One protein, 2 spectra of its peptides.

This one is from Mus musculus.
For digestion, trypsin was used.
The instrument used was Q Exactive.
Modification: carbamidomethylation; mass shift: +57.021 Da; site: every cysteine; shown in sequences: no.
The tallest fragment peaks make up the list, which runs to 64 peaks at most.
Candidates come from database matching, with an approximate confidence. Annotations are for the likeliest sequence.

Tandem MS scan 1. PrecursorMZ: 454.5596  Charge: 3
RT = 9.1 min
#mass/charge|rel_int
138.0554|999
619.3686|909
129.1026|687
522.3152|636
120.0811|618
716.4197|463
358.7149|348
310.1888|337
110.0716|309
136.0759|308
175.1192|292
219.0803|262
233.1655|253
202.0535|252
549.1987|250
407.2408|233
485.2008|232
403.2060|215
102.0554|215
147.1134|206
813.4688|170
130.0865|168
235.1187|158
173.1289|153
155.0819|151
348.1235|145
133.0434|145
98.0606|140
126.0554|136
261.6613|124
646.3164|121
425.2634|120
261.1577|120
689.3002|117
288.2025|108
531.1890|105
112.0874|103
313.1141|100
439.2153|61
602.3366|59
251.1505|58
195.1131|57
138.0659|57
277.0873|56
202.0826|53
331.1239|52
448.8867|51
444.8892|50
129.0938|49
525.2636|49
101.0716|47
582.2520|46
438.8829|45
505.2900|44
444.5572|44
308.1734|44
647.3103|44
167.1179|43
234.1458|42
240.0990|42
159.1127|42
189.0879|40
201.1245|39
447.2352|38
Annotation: 102.06 -> imm. E, 110.07 -> imm. H, 112.09 -> imm. R-NH3, 155.08 -> b2-CH4SO, 167.12 -> PP-CO internal, 175.12 -> y1, 195.11 -> PP internal, 202.08 -> SN internal, 219.08 -> b2, 235.12 -> PH internal, 251.15 -> HI internal, 261.66 -> y4^2, 277.09 -> M[Oxidation]E internal, 288.20 -> y2, 310.19 -> y5^2, 313.11 -> ESN-H2O internal, 331.12 -> ESN internal, 348.12 -> b3, 358.71 -> y6^2, 407.24 -> y7^2, 425.26 -> y3, 448.89 -> parent-NH3^3, 485.20 -> b5-CH4SO, 505.29 -> y4-NH3, 522.32 -> y4, 531.19 -> b5-H2O, 549.20 -> b5, 582.25 -> b6-CH4SO, 602.34 -> y5-NH3, 619.37 -> y5, 716.42 -> y6, 813.47 -> y7
Top candidate: AM[Oxidation]ESNPPPPHIR, probability 0.99

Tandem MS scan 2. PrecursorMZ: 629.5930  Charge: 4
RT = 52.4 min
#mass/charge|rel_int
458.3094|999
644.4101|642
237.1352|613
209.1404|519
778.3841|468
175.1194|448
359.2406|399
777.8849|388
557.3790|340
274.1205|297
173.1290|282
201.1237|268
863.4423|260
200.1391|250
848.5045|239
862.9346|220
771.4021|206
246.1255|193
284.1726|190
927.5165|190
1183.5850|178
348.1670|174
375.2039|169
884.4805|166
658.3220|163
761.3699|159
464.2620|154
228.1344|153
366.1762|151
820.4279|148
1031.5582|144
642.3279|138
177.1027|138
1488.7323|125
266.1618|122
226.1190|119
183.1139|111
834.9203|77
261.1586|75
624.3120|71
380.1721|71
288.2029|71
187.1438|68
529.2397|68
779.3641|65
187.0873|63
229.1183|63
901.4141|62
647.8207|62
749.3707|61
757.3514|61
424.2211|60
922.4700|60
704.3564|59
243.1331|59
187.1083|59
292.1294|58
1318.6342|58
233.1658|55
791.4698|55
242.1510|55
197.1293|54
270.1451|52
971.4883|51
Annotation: 175.12 -> y1, 187.11 -> SV internal, 201.12 -> VE-CO internal, 209.14 -> a2, 228.13 -> GGL internal, 229.12 -> VE internal, 237.14 -> b2, 243.13 -> IE internal, 274.12 -> GFS-H2O internal, 288.20 -> y2, 292.13 -> GFS internal, 348.17 -> b3-H2O, 359.24 -> y3, 366.18 -> b3, 375.20 -> GLGF internal, 458.31 -> y4, 529.24 -> b4, 557.38 -> y5, 624.31 -> b5-H2O, 642.33 -> b5, 644.41 -> y6, 749.37 -> b13^2, 757.35 -> b6, 777.88 -> b14^2, 778.38 -> b14^2 M+1, 791.47 -> y7, 848.50 -> y8, 862.93 -> b16^2, 863.44 -> b16^2 M+1
Top candidate: HVEYIDIERPSTGGLGFSVVALR, probability 0.99

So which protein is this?
InaD-like protein (Patj, Q63ZW7).